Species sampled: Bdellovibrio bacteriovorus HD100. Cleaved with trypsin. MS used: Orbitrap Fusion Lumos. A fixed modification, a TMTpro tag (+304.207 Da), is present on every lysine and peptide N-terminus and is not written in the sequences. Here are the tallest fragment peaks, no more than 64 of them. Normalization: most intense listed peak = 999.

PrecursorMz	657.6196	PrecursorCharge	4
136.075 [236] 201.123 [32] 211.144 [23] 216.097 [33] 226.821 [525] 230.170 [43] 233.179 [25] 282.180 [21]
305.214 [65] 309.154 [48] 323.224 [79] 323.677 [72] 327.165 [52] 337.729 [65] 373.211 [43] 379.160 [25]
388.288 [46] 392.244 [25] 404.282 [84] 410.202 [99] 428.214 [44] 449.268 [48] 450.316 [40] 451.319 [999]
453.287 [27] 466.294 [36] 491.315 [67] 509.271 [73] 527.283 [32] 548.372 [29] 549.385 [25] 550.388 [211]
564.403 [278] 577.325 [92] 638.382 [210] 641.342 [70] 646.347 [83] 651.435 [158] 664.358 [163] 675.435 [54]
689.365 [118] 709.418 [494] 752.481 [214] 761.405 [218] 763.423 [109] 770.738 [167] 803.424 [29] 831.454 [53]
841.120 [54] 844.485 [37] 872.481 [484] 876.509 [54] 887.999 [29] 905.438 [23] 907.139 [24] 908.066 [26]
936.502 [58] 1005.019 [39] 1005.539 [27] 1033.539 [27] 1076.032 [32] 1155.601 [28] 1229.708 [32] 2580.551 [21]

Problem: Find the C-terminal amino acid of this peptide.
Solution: Lysine, written K.

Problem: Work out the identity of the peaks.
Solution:
  451.319 y1
  550.388 y2
  651.435 y3
  752.481 y4
  1229.708 y8
  404.282 b1
  491.315 b2
  638.382 b3
  709.418 b4
  872.481 b5
  844.485 a5
  201.123 int TV
  216.097 int SQ
  309.154 int PTQ-H2O
  327.165 int PTQ
  379.160 int YSQ
  428.214 int PTQT
  527.283 int PTQTV
  136.075 Imm-Y
  305.214 tag ion

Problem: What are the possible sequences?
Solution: VSFAYPTQTVYSQVTTVK
Confidence: secure

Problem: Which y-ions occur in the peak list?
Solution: y1, y2, y3, y4 and y8.

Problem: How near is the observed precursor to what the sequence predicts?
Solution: The calculated m/z comes out at 657.6199, for an error of -0.4 ppm.